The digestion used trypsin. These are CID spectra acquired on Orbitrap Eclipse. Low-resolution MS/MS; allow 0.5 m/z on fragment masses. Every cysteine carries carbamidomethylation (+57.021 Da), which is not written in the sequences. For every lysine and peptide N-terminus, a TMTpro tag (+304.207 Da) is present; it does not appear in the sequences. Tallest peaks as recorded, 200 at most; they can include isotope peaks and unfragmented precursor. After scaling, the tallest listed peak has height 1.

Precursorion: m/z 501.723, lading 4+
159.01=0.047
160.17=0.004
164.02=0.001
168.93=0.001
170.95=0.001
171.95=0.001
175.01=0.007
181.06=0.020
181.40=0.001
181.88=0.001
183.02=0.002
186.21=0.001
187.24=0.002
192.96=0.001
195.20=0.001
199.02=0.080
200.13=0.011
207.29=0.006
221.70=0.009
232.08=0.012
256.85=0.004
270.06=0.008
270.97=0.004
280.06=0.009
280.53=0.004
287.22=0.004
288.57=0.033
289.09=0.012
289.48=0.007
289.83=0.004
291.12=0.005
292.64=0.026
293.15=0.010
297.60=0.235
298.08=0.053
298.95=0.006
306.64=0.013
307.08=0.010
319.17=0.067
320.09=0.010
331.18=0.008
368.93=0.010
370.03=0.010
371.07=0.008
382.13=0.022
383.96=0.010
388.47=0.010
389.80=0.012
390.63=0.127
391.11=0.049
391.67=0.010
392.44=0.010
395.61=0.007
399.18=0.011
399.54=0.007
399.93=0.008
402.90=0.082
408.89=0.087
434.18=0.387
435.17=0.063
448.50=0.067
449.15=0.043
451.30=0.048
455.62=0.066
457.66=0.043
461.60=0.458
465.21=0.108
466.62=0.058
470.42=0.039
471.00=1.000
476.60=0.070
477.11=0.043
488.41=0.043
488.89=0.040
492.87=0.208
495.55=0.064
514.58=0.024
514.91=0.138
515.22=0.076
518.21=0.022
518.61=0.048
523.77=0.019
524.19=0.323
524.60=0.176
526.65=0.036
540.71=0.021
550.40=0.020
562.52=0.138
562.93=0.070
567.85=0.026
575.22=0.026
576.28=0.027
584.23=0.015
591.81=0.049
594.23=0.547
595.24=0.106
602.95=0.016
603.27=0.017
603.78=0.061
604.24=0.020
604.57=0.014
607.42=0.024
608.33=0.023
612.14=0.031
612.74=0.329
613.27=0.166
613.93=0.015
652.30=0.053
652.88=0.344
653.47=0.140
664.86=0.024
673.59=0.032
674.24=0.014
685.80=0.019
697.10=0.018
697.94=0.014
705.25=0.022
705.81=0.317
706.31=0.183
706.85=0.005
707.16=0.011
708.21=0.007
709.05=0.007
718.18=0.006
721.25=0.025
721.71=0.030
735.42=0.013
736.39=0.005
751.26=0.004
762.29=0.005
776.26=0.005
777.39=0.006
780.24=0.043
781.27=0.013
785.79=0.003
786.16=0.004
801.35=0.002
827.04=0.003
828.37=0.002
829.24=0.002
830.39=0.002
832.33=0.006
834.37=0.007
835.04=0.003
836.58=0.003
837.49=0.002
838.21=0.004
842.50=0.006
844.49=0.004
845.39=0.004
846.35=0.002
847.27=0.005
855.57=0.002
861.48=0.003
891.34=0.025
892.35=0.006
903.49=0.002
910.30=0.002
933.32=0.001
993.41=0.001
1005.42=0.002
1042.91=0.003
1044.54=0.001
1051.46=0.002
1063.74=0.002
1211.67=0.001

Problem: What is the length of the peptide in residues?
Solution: Number of residues: 16.

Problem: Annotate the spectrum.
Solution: 319.17 -> y3 +SGR | 434.18 -> y4 +D | 594.23 -> y5 +C | 297.60 -> y5++ | 780.24 -> y6 +W | 390.63 -> y6++ | 449.15 -> b2 +GS | 540.71 -> b8++ | 612.74 -> b10++ +SG | 408.89 -> b10+++ | 705.81 -> b11++ +W | 471.00 -> b11+++ | 524.19 -> b12+++ +C | 159.01 -> imm. W | 435.17 -> y4 isotope | 595.24 -> y5 isotope | 781.27 -> y6 isotope

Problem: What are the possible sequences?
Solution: GSEGHHGNSGWCDSGR (99%)